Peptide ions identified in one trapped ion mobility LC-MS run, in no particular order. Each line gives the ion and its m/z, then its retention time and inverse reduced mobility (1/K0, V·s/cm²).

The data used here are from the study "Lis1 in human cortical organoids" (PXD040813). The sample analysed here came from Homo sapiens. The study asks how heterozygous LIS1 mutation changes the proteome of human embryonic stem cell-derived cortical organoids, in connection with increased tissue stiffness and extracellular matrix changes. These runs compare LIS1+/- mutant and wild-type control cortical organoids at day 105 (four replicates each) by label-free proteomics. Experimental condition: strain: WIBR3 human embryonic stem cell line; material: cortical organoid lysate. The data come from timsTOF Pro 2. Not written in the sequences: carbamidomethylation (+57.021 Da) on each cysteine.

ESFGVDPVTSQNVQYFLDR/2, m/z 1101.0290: 71.6 min, 1/K0 1.150
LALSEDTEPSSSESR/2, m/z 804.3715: 26.5 min, 1/K0 0.978
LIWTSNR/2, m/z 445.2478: 26.8 min, 1/K0 0.768
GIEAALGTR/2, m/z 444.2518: 9.6 min, 1/K0 0.752
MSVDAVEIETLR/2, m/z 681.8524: 54.9 min, 1/K0 0.934
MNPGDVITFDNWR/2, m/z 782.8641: 65.4 min, 1/K0 0.974
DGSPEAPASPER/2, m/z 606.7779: 13.8 min, 1/K0 0.842
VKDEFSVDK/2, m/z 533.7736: 13.5 min, 1/K0 0.813
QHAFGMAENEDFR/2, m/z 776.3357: 32.0 min, 1/K0 0.979
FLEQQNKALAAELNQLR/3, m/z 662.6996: 59.1 min, 1/K0 0.915
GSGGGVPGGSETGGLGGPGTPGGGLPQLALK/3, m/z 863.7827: 61.7 min, 1/K0 0.930
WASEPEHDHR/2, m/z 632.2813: 6.3 min, 1/K0 0.875
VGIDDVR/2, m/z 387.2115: 21.5 min, 1/K0 0.728
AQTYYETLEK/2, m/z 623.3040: 28.0 min, 1/K0 0.889
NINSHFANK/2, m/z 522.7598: 7.1 min, 1/K0 0.821
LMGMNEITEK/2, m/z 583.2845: 38.9 min, 1/K0 0.860
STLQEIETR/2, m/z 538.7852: 23.6 min, 1/K0 0.828
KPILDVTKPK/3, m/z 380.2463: 15.1 min, 1/K0 0.705
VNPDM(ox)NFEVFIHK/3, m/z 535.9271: 49.3 min, 1/K0 0.765
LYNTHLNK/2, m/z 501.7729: 8.7 min, 1/K0 0.828
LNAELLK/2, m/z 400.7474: 29.6 min, 1/K0 0.745
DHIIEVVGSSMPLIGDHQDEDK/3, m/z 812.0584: 61.5 min, 1/K0 0.906
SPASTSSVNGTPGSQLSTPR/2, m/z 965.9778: 28.0 min, 1/K0 1.065
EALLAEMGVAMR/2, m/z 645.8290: 61.5 min, 1/K0 0.904
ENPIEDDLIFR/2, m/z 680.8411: 62.9 min, 1/K0 0.914
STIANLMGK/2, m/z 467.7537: 33.7 min, 1/K0 0.777
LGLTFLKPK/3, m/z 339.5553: 44.0 min, 1/K0 0.685
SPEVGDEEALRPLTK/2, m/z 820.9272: 36.1 min, 1/K0 1.060
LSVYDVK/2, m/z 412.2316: 28.9 min, 1/K0 0.728
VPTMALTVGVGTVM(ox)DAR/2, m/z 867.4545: 57.3 min, 1/K0 1.049
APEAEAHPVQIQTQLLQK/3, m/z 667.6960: 41.9 min, 1/K0 0.836
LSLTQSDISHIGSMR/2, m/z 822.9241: 48.0 min, 1/K0 1.051
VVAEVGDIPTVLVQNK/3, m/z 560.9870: 60.7 min, 1/K0 0.816